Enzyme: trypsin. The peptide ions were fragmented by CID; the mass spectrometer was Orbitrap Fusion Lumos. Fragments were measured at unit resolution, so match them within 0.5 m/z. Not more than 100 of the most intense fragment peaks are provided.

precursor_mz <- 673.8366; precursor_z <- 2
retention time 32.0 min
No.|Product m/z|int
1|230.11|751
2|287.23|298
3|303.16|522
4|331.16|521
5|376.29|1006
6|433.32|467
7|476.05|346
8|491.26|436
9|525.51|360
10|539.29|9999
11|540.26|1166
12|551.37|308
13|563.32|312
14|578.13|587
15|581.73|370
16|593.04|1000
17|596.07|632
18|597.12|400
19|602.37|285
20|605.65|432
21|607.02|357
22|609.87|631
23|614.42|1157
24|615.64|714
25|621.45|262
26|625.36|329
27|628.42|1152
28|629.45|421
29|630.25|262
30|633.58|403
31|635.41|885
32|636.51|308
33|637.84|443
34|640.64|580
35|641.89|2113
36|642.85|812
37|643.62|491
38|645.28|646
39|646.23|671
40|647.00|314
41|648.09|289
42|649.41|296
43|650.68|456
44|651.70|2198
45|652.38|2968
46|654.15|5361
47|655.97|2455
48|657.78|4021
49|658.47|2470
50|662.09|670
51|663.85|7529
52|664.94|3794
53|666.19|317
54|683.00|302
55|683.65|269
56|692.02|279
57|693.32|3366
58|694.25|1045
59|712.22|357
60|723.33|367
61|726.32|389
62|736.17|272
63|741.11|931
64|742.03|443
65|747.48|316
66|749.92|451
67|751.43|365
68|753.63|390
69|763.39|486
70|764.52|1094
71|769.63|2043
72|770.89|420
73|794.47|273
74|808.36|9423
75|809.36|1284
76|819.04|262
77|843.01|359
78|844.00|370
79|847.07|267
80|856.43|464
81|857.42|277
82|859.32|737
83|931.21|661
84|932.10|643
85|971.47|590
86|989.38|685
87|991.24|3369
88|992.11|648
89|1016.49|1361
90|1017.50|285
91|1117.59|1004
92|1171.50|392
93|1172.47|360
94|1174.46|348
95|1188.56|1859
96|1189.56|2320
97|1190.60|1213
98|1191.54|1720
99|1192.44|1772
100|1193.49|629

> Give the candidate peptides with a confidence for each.
(tmt)-TC(cam)SDDYK(tmt) [near certain]

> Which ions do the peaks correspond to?
376.29 = y1 +K(tmt) | 539.29 = y2 +Y | 856.43 = y5 +SDD | 1016.49 = y6 +C(cam) | 331.16 = b1 +(tmt)-T | 491.26 = b2 +C(cam) | 693.32 = b4 +SD | 808.36 = b5 +D | 971.47 = b6 +Y | 751.43 = y4-18 | 303.16 = a1 | 540.26 = y2 iso1 | 694.25 = b4 iso1 | 809.36 = b5 iso1 | 857.42 = y5 iso1 | 1017.50 = y6 iso1

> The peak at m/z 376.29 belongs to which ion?
Assignment for m/z 376.29: y1, i.e. the last residue (K), charge 1+.

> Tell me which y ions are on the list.
y1, y2, y5 and y6.

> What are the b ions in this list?
b1, b2, b4, b5 and b6.

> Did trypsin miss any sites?
The peptide contains none.